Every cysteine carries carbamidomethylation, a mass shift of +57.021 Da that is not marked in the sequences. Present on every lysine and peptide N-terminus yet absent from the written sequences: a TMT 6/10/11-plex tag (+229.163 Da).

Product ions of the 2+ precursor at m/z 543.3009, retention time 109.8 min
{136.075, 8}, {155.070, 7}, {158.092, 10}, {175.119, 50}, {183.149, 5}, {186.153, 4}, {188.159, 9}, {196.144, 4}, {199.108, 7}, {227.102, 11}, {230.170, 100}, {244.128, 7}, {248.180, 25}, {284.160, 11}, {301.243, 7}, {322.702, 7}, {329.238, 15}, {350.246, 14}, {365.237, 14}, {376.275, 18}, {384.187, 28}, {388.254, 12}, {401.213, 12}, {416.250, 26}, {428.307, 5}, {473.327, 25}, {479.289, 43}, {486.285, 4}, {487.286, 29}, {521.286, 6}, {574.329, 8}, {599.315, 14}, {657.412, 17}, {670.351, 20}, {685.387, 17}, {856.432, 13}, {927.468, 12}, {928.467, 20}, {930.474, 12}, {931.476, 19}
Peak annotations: 175.119: y1, 401.213: y3, 599.315: y5, 670.351: y6, 416.250: b1, 487.286: b2, 685.387: b4, 158.092: y1-NH3, 384.187: y3-NH3, 388.254: a1, 230.170: cleaved tag
Candidate: WAPTPER
Probability: 85%
Mods: only the fixed ones
Monoisotopic mass: 1084.5868 Da
Mass error: +0.4 ppm
Explained intensity: 47%
Protein match: mRNA (2'-O-methyladenosine-N(6)-)-methyltransferase (PCIF1, Q9H4Z3)
Residues: 653-659
Organism: Homo sapiens
Observed mass: 1084.587 Da
Order taken from the database: P3-T4, P5-E6

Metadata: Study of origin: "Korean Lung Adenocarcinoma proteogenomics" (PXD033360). Origin (species): Homo sapiens. Sample details: material: lung tissue; clinical group: never-smoker lung adenocarcinoma without EGFR or ALK alteration; extract: tryptic peptides, high-pH reversed-phase fraction, global proteome; fraction: 19. The digesting enzyme was trypsin. Recorded with HCD fragmentation (instrument: Q Exactive).